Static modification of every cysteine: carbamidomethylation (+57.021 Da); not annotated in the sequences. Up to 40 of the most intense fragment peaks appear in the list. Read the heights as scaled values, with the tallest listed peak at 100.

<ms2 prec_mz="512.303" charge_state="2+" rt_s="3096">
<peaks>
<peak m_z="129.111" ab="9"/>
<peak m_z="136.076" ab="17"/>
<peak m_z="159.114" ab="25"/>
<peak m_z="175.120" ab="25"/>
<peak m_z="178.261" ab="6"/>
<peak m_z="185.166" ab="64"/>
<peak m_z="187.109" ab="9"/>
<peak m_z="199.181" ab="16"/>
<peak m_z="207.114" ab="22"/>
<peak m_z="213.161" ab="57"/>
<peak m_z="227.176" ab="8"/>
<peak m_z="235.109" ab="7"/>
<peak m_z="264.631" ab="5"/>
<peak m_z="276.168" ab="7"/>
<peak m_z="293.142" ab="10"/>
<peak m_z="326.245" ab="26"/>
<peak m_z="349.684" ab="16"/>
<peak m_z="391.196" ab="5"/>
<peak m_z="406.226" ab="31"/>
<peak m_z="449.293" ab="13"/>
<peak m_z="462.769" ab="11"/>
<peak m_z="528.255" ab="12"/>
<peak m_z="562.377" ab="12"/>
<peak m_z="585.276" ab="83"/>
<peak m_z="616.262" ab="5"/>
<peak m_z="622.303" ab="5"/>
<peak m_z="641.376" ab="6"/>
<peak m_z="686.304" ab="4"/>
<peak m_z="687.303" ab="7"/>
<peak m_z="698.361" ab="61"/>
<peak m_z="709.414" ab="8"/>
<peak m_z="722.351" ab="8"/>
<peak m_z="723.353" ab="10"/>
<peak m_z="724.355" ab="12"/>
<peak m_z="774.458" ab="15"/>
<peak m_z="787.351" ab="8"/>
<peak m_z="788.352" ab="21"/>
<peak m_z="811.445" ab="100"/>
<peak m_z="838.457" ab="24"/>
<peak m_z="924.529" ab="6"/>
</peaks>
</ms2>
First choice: VILIGHTDR (almost certain)
Modifications: none; Elemental formula: C45H78N14O13; Intensity explained: 68%; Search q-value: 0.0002; From protein: Hypothetical conserved protein (RHE_PE00129, Q2K0C2); Protein's organism: Rhizobium etli
Peak labels:
ion	m/z
y1	175.120
a2	185.166
int IL-CO	199.181
b2	213.161
int IL	227.176
y4++	264.631
y5++	293.142
b3	326.245
y6++	349.684
y3	391.196
y7++	406.226
y8++	462.769
y4	528.255
y5	585.276
y6	698.361
y7	811.445
y8	924.529

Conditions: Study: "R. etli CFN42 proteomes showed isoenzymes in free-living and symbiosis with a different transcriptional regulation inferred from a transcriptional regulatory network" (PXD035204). The specimen is from Rhizobium etli CFN 42. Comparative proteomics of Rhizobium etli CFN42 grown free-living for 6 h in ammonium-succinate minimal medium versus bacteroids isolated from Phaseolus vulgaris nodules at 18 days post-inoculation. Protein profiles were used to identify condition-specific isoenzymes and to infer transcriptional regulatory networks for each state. Sample details: strain: CFN42; material: bacteroids from root nodules; setting: symbiosis with Phaseolus vulgaris; time: 18 days post-inoculation. The protease here was trypsin. Note that the data were acquired on LTQ with HCD fragmentation.